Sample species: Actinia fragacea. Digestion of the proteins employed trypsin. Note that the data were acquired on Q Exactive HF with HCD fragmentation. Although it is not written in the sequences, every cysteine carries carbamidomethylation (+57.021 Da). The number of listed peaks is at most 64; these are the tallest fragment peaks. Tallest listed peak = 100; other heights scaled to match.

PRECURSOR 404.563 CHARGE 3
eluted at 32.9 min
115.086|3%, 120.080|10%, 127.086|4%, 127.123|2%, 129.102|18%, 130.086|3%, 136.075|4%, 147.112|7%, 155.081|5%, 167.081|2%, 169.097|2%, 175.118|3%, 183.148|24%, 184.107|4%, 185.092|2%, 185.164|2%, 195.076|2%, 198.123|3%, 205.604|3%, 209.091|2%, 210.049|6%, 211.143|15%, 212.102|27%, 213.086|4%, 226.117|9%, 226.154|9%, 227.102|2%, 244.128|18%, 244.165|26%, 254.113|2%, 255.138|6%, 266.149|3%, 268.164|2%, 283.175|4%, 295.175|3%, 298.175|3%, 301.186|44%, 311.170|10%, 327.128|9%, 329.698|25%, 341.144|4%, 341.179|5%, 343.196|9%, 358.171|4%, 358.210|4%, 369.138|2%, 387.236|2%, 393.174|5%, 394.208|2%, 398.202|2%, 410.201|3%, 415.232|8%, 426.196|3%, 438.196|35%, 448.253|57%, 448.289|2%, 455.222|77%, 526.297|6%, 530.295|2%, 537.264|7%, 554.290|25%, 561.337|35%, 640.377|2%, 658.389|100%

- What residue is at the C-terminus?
  That is lysine (K).

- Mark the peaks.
  y1 = 147.112, y2 = 244.165, y3 = 301.186, y4 = 448.253, y5 = 561.337, y6 = 658.389, y6^2+ = 329.698, b2 = 244.128, b3 = 341.179, b4 = 455.222, b5 = 554.290, y1-H2O = 129.102, y1-NH3 = 130.086, y2-H2O = 226.154, y3-H2O = 283.175, b2-H2O = 226.117, b2-NH3 = 227.102, b4-NH3 = 438.196, b5-NH3 = 537.264, a5 = 526.297, int. GP-CO = 127.086, int. GP = 155.081, int. PL-CO = 183.148, int. PN-CO = 184.107, int. DP-CO = 185.092, int. PL = 211.143, int. PN = 212.102, int. DP = 213.086, int. PNV = 311.170, int. DPN = 327.128, int. PLF = 358.210, int. PLFG = 415.232, int. DPNV = 426.196, imm(F) = 120.080

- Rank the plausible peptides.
  KDPNVPLFGPK (high)